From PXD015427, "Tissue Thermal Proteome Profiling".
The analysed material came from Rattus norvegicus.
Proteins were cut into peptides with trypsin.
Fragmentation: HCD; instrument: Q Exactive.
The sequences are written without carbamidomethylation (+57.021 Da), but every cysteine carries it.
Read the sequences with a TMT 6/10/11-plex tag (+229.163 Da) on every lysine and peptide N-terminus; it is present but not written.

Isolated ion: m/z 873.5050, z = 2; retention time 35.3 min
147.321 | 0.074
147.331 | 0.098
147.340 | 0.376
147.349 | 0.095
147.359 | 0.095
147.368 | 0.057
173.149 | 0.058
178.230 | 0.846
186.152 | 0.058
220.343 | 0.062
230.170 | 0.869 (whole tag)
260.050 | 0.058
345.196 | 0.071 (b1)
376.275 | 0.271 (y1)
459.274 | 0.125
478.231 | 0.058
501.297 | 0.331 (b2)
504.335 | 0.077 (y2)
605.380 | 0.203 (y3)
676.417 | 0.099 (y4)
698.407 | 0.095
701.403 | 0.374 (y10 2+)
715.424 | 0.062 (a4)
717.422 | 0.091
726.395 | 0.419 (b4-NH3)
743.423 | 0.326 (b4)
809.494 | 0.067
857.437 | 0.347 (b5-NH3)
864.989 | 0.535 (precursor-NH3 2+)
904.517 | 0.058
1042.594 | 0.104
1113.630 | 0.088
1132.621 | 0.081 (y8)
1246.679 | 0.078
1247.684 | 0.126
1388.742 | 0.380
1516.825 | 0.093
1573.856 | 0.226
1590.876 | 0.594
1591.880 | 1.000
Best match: DRIEMPVATQK, probability 0.99
PTMs: only the fixed ones | Formula: C70[13C]8H134N18[15N]2O22S | Error: +2.5 ppm | Explained intensity: 45% | Taxon: Rattus norvegicus | Stretches of unproven order: M5-V7